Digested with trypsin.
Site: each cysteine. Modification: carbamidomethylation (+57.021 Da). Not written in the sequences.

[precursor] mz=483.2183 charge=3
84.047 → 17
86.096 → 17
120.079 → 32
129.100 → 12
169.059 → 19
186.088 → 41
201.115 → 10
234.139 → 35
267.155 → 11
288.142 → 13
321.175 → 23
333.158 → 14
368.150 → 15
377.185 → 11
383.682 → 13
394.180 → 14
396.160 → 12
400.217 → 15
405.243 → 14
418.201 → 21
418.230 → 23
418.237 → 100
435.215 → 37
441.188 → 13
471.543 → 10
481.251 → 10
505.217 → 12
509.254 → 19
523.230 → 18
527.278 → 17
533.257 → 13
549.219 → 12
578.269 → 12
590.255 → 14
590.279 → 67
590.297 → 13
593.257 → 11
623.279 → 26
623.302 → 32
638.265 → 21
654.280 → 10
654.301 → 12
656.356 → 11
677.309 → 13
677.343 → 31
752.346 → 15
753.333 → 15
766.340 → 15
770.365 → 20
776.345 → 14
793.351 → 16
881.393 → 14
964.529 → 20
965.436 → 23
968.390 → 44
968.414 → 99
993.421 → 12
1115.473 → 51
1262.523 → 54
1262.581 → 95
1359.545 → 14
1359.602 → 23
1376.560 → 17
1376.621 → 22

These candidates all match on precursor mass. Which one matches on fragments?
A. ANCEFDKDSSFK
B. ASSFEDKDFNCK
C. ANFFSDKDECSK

ANFFSDKDECSK, option C.

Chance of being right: 90%
Fragment assignments: y2 at 234.139; y3 at 394.180; y4 at 523.230; y5 at 638.265; y6 at 766.340; y6(2+) at 383.682; y7 at 881.393; y7(2+) at 441.188; y8 at 968.390; y9 at 1115.473; y10 at 1262.523; y11 at 1376.560; b2 at 186.088; b3 at 333.158; y1-H2O at 129.100; y4-H2O at 505.217; y9-H2O(2+) at 549.219; y10-NH3(2+) at 623.279; y11-NH3 at 1359.545; b2-NH3 at 169.059; b7-NH3 at 793.351; Imm-E-H2O at 84.047; Imm-F at 120.079